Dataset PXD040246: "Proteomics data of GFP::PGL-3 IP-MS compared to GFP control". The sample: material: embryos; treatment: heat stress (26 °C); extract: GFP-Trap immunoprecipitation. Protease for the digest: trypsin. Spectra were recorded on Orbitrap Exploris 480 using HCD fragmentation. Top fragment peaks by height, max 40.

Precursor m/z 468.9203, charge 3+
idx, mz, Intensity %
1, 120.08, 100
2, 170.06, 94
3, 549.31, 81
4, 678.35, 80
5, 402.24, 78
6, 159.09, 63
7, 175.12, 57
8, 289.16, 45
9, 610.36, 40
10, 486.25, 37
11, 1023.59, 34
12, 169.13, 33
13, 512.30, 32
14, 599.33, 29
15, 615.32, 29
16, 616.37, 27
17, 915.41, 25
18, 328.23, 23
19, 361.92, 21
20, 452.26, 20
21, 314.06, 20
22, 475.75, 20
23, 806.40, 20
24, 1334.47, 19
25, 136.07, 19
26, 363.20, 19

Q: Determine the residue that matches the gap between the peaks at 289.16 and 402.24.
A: The match is leucine or isoleucine (L/I): gap 113.08, residue mass 113.08.

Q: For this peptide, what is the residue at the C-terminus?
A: Arginine, R.

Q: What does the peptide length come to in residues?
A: It has 11 residues.

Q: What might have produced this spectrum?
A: KLDELQEFLNR, probability 99%

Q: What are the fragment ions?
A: 175.12 [y1], 289.16 [y2], 402.24 [y3], 549.31 [y4], 678.35 [y5], 806.40 [y6], 486.25 [b4], 599.33 [b5], 120.08 [imm(F)]